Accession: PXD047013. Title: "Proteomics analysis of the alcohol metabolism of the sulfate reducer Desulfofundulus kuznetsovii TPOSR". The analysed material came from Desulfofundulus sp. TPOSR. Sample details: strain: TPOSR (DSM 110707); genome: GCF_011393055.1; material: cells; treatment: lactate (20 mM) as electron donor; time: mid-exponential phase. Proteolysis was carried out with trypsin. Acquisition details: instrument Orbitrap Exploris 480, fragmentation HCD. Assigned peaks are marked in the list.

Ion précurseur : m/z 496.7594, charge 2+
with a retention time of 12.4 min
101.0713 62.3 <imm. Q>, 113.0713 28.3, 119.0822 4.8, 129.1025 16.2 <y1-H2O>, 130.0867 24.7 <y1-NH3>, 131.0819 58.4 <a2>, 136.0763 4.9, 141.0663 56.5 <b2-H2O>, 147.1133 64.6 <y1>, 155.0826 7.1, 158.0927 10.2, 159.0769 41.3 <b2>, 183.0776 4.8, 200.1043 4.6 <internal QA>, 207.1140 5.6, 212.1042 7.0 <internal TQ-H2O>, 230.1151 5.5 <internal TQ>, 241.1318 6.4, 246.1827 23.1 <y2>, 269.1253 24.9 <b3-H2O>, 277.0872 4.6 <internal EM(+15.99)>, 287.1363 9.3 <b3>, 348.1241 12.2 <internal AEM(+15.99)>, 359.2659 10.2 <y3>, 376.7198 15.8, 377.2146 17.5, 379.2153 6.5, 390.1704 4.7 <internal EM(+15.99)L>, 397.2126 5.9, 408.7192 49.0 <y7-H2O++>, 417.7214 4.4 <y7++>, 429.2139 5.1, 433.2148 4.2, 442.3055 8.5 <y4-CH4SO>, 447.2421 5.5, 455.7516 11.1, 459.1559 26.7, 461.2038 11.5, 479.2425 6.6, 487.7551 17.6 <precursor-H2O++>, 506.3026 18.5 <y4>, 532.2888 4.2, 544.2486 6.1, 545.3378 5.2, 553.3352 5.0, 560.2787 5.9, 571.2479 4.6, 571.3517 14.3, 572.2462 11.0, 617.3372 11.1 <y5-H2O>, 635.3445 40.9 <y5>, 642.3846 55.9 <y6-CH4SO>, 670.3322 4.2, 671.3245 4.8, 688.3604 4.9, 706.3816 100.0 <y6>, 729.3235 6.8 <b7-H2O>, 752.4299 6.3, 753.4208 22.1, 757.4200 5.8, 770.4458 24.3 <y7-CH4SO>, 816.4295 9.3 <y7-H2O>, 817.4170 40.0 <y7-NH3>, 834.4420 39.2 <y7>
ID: GTQAEM(+15.99)LVK (confidence 99%)
PTMs: oxidation on M6
Molecular formula: C41H73N11O15S
Calculated mass: 991.5008 Da
Precursor error: +3.4 ppm
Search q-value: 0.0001
Measured neutral mass: 991.504 Da